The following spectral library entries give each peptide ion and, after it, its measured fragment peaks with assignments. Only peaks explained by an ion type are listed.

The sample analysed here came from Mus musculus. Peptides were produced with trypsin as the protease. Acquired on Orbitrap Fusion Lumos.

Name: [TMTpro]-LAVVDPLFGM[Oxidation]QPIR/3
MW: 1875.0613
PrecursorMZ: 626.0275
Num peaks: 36
120.081 15 immonium F
175.119 11 y(1)
183.149 26 int(PL-CO)
185.092 5 int(DP-CO)
211.144 12 int(PL)
213.087 4 int(DP)
215.102 10 int(VD)
305.214 6 whole tag
314.171 3 int(VVD)
326.171 4 int(DPL)
368.229 11 y(3)-NH3
385.255 14 y(3)
390.303 7 a(1)
418.298 29 b(1)
461.341 3 a(2)
489.335 78 b(2)
513.314 7 y(4)
537.792 4 y(9)^2
560.409 8 a(3)
588.404 94 b(3)
596.351 5 y(5)-CH4SO
653.372 47 y(6)-CH4SO
660.349 6 y(5)
687.472 25 b(4)
717.370 35 y(6)
800.440 83 y(7)-CH4SO
802.499 100 b(5)
864.438 53 y(7)
899.551 6 b(6)
913.524 21 y(8)-CH4SO
977.522 11 y(8)
1010.576 42 y(9)-CH4SO
1012.635 4 b(7)
1074.574 12 y(9)
1125.603 7 y(10)-CH4SO
1189.601 2 y(10)
Certainty: 0.99

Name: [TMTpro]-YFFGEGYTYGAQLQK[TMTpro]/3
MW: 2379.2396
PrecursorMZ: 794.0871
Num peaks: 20
120.080 23 immonium F
136.075 100 immonium Y
292.128 8 int(YGA)
304.129 7 int(GYT-H2O)
305.214 33 whole tag
322.139 13 int(GYT)
440.282 8 a(1)
451.319 86 y(1)
468.277 28 b(1)
562.352 16 y(2)-NH3
579.378 36 y(2)
615.345 33 b(2)
692.462 23 y(3)
762.413 27 b(3)
819.436 24 b(4)
948.477 33 b(5)
1005.499 50 b(6)
1140.567 13 a(7)
1168.561 11 b(7)
1251.598 15 b(8)-H2O
Certainty: 0.99